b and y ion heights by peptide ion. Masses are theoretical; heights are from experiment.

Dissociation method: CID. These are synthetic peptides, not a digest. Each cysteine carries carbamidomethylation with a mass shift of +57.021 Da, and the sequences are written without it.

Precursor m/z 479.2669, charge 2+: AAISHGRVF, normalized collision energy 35
mz=143.081; i=1; annotation=b2
mz=166.086; i=6; annotation=y1
mz=240.632; i=1; annotation=b5++
mz=256.166; i=10; annotation=b3
mz=265.155; i=6; annotation=y2
mz=269.143; i=2; annotation=b6++
mz=308.172; i=44; annotation=y5++
mz=343.198; i=15; annotation=b4
mz=347.193; i=41; annotation=b7++
mz=351.688; i=68; annotation=y6++
mz=396.727; i=52; annotation=b8++
mz=408.230; i=100; annotation=y7++
mz=421.256; i=6; annotation=y3
mz=443.748; i=21; annotation=y8++
mz=537.278; i=4; annotation=b6
mz=615.336; i=64; annotation=y5
mz=693.379; i=6; annotation=b7
mz=702.368; i=82; annotation=y6
mz=792.448; i=5; annotation=b8
mz=815.452; i=10; annotation=y7
mz=886.489; i=1; annotation=y8

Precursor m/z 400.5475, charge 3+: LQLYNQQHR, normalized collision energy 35
mz=156.593; i=1; annotation=y2++
mz=175.119; i=5; annotation=y1
mz=220.622; i=1; annotation=y3++
mz=242.150; i=100; annotation=b2
mz=284.651; i=1; annotation=y4++
mz=312.178; i=7; annotation=y2
mz=341.673; i=15; annotation=y5++
mz=355.234; i=15; annotation=b3
mz=423.204; i=82; annotation=y6++
mz=440.236; i=6; annotation=y3
mz=513.262; i=2; annotation=b8++
mz=518.297; i=2; annotation=b4
mz=543.776; i=41; annotation=y8++
mz=568.295; i=3; annotation=y4
mz=632.340; i=1; annotation=b5
mz=682.338; i=5; annotation=y5
mz=760.399; i=1; annotation=b6
mz=845.401; i=1; annotation=y6
mz=888.457; i=1; annotation=b7

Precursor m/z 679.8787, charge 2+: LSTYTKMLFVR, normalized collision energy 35
mz=201.123; i=1; annotation=b2
mz=274.187; i=6; annotation=y2
mz=302.171; i=3; annotation=b3
mz=333.194; i=1; annotation=y5++
mz=397.241; i=4; annotation=y6++
mz=413.212; i=1; annotation=b7++
mz=421.256; i=24; annotation=y3
mz=447.765; i=11; annotation=y7++
mz=465.234; i=3; annotation=b4
mz=529.297; i=33; annotation=y8++
mz=534.340; i=41; annotation=y4
mz=543.289; i=4; annotation=b9++
mz=566.282; i=13; annotation=b5
mz=579.821; i=100; annotation=y9++
mz=623.337; i=56; annotation=y10++
mz=665.380; i=95; annotation=y5
mz=694.377; i=5; annotation=b6
mz=793.475; i=63; annotation=y6
mz=825.417; i=13; annotation=b7
mz=894.523; i=76; annotation=y7
mz=938.502; i=11; annotation=b8
mz=1057.586; i=26; annotation=y8
mz=1085.570; i=6; annotation=b9
mz=1158.634; i=11; annotation=y9
mz=1184.638; i=11; annotation=b10
mz=1245.666; i=2; annotation=y10

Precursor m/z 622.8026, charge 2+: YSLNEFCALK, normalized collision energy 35
mz=251.103; i=20; annotation=b2
mz=260.197; i=7; annotation=y2
mz=331.234; i=11; annotation=y3
mz=364.187; i=3; annotation=b3
mz=441.213; i=1; annotation=y7++
mz=478.230; i=9; annotation=b4
mz=491.265; i=29; annotation=y4
mz=497.755; i=43; annotation=y8++
mz=541.271; i=5; annotation=y9++
mz=607.272; i=16; annotation=b5
mz=638.333; i=67; annotation=y5
mz=754.341; i=7; annotation=b6
mz=767.376; i=45; annotation=y6
mz=881.419; i=100; annotation=y7
mz=914.371; i=5; annotation=b7
mz=985.408; i=4; annotation=b8
mz=994.503; i=76; annotation=y8
mz=1081.535; i=35; annotation=y9
mz=1098.492; i=28; annotation=b9

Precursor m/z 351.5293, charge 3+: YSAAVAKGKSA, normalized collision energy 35
mz=177.087; i=1; annotation=y2
mz=181.605; i=1; annotation=y4++
mz=245.653; i=1; annotation=y5++
mz=251.103; i=16; annotation=b2
mz=281.171; i=5; annotation=y6++
mz=305.182; i=7; annotation=y3
mz=322.140; i=2; annotation=b3
mz=330.706; i=5; annotation=y7++
mz=362.203; i=2; annotation=y4
mz=366.224; i=10; annotation=y8++
mz=374.703; i=1; annotation=b8++
mz=393.177; i=2; annotation=b4
mz=401.743; i=94; annotation=y9++
mz=438.751; i=1; annotation=b9++
mz=445.259; i=100; annotation=y10++
mz=482.267; i=1; annotation=b10++
mz=490.298; i=1; annotation=y5
mz=492.245; i=1; annotation=b5
mz=561.336; i=1; annotation=y6
mz=563.282; i=1; annotation=b6
mz=660.404; i=1; annotation=y7
mz=731.441; i=1; annotation=y8

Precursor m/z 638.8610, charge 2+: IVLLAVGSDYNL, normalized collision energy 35
mz=213.160; i=2; annotation=b2
mz=246.145; i=3; annotation=y2
mz=326.244; i=6; annotation=b3
mz=409.208; i=4; annotation=y3
mz=439.328; i=6; annotation=b4
mz=510.365; i=45; annotation=b5
mz=524.235; i=8; annotation=y4
mz=609.433; i=100; annotation=b6
mz=611.267; i=14; annotation=y5
mz=666.455; i=5; annotation=b7
mz=668.289; i=87; annotation=y6
mz=753.487; i=6; annotation=b8
mz=767.357; i=57; annotation=y7
mz=838.394; i=12; annotation=y8
mz=868.514; i=2; annotation=b9
mz=951.478; i=6; annotation=y9
mz=1031.577; i=10; annotation=b10
mz=1064.562; i=2; annotation=y10
mz=1145.620; i=10; annotation=b11
mz=1163.631; i=1; annotation=y11

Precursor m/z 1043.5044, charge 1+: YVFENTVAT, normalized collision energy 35
mz=391.219; i=10; annotation=y4
mz=410.207; i=2; annotation=b3
mz=505.262; i=2; annotation=y5
mz=539.250; i=10; annotation=b4
mz=634.304; i=3; annotation=y6
mz=653.293; i=16; annotation=b5
mz=754.341; i=32; annotation=b6
mz=781.373; i=8; annotation=y7
mz=853.409; i=100; annotation=b7
mz=880.441; i=3; annotation=y8
mz=924.446; i=63; annotation=b8

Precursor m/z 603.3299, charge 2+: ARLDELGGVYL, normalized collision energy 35
mz=228.146; i=1; annotation=b2
mz=293.153; i=1; annotation=b5++
mz=295.165; i=49; annotation=y2
mz=341.230; i=1; annotation=b3
mz=378.206; i=1; annotation=b7++
mz=394.234; i=1; annotation=y3
mz=406.717; i=1; annotation=b8++
mz=451.255; i=1; annotation=y4
mz=456.251; i=18; annotation=b9++
mz=456.257; i=18; annotation=b4
mz=508.277; i=4; annotation=y5
mz=537.783; i=60; annotation=b10++
mz=567.811; i=1; annotation=y10++
mz=585.299; i=9; annotation=b5
mz=621.361; i=3; annotation=y6
mz=698.383; i=10; annotation=b6
mz=750.403; i=1; annotation=y7
mz=755.405; i=4; annotation=b7
mz=812.426; i=7; annotation=b8
mz=865.430; i=1; annotation=y8
mz=911.495; i=100; annotation=b9
mz=978.514; i=1; annotation=y9
mz=1074.558; i=9; annotation=b10

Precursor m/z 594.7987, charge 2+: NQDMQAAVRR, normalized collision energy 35
mz=175.119; i=5; annotation=y1
mz=243.109; i=4; annotation=b2
mz=286.685; i=1; annotation=y5++
mz=331.220; i=2; annotation=y2
mz=350.714; i=2; annotation=y6++
mz=358.136; i=5; annotation=b3
mz=416.235; i=100; annotation=y7++
mz=430.288; i=2; annotation=y3
mz=473.748; i=11; annotation=y8++
mz=489.176; i=3; annotation=b4
mz=501.326; i=2; annotation=y4
mz=507.743; i=2; annotation=b9++
mz=537.777; i=7; annotation=y9++
mz=572.363; i=16; annotation=y5
mz=617.235; i=1; annotation=b5
mz=688.272; i=1; annotation=b6
mz=700.421; i=3; annotation=y6
mz=759.309; i=1; annotation=b7
mz=831.462; i=1; annotation=y7
mz=858.377; i=1; annotation=b8
mz=946.489; i=3; annotation=y8
mz=1014.479; i=11; annotation=b9
mz=1074.547; i=1; annotation=y9

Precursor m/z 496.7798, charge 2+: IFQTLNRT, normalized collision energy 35
mz=252.150; i=1; annotation=y4++
mz=261.160; i=40; annotation=b2
mz=276.167; i=12; annotation=y2
mz=366.704; i=28; annotation=y6++
mz=389.218; i=31; annotation=b3
mz=390.210; i=54; annotation=y3
mz=437.251; i=44; annotation=b7++
mz=440.238; i=12; annotation=y7++
mz=490.266; i=7; annotation=b4
mz=503.294; i=20; annotation=y4
mz=603.350; i=20; annotation=b5
mz=604.341; i=75; annotation=y5
mz=717.393; i=3; annotation=b6
mz=732.400; i=100; annotation=y6
mz=873.494; i=5; annotation=b7
mz=879.468; i=7; annotation=y7

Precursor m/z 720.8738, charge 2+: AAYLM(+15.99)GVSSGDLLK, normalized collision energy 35
mz=260.197; i=7; annotation=y2
mz=306.145; i=15; annotation=b3
mz=360.200; i=1; annotation=y7++
mz=373.281; i=11; annotation=y3
mz=409.735; i=1; annotation=y8++
mz=419.229; i=11; annotation=b4
mz=438.245; i=1; annotation=y9++
mz=488.308; i=11; annotation=y4
mz=511.763; i=4; annotation=y10++
mz=545.329; i=28; annotation=y5
mz=566.264; i=37; annotation=b5
mz=568.305; i=31; annotation=y11++
mz=623.286; i=10; annotation=b6
mz=632.361; i=32; annotation=y6
mz=649.837; i=85; annotation=y12++
mz=685.355; i=5; annotation=y13++
mz=722.354; i=1; annotation=b7
mz=809.386; i=14; annotation=b8
mz=818.462; i=16; annotation=y8
mz=875.483; i=100; annotation=y9
mz=896.418; i=8; annotation=b9
mz=953.440; i=4; annotation=b10
mz=1022.519; i=74; annotation=y10
mz=1068.467; i=7; annotation=b11
mz=1135.603; i=19; annotation=y11
mz=1181.551; i=11; annotation=b12
mz=1294.635; i=23; annotation=b13
mz=1298.666; i=3; annotation=y12

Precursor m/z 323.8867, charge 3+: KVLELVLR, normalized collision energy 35
mz=144.605; i=3; annotation=y2++
mz=171.131; i=1; annotation=b3++
mz=175.119; i=7; annotation=y1
mz=194.139; i=32; annotation=y3++
mz=228.171; i=2; annotation=b2
mz=235.652; i=10; annotation=b4++
mz=250.681; i=19; annotation=y4++
mz=288.203; i=100; annotation=y2
mz=292.194; i=18; annotation=b5++
mz=315.203; i=4; annotation=y5++
mz=341.729; i=65; annotation=b6++
mz=371.745; i=1; annotation=y6++
mz=387.271; i=68; annotation=y3
mz=398.271; i=3; annotation=b7++
mz=421.279; i=2; annotation=y7++
mz=470.297; i=45; annotation=b4
mz=500.355; i=10; annotation=y4
mz=583.381; i=56; annotation=b5
mz=629.398; i=1; annotation=y5
mz=682.450; i=1; annotation=b6